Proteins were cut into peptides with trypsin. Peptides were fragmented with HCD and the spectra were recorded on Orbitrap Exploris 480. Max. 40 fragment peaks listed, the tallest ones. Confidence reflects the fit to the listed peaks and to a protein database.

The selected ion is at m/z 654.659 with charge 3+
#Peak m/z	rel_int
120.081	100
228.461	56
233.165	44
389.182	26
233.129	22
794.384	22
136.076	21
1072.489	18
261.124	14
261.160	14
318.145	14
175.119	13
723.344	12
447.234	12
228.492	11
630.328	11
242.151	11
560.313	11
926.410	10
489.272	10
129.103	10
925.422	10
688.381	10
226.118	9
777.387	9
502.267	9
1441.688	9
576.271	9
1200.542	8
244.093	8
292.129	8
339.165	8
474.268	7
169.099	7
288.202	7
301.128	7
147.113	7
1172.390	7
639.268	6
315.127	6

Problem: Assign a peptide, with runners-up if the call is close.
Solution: IFPYGAIQFMAFEHYK
Posterior probability: 99%

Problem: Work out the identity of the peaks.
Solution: [(147.113, "y1"), (447.234, "y3"), (576.271, "y4"), (723.344, "y5"), (794.384, "y6"), (925.422, "y7"), (1072.489, "y8"), (1200.542, "y9"), (1441.688, "y12"), (261.160, "b2"), (129.103, "y1-H2O"), (389.182, "y6-NH3++"), (233.165, "a2"), (233.129, "internal PY-CO"), (242.151, "internal IQ"), (261.124, "internal PY"), (292.129, "internal YGA"), (301.128, "internal HY"), (318.145, "internal PYG"), (502.267, "internal PYGAI"), (630.328, "internal PYGAIQ"), (120.081, "F immonium"), (136.076, "Y immonium")]

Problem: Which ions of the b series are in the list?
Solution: b2.

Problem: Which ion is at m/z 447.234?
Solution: Peak at m/z 447.234, assigned y3: the last 3 residues (HYK), charge 1+.

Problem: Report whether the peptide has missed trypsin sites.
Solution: No.

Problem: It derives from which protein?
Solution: Solute carrier family 25 member 16 (SLC25A16, P16260), residues 103 to 118.